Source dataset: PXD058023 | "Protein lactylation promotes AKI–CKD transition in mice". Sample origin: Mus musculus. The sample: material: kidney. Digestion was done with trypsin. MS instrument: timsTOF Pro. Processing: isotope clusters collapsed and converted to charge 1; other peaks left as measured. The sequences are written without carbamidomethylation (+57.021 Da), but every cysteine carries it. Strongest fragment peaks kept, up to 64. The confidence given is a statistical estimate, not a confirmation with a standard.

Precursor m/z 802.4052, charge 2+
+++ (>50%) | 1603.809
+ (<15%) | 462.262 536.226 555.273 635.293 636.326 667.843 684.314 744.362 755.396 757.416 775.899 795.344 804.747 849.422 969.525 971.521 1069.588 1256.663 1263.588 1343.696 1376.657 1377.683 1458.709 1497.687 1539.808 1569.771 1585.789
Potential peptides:
- M(+15.99)LSGMVK(+86.04)SITGSYK, probability 40%
Peak labels: prec 1603.809 | y7 755.396 | y8 969.525 | y12 1343.696 | b7 849.422 | y5 555.273 | b6 635.293 | y11 1256.663 | b5 536.226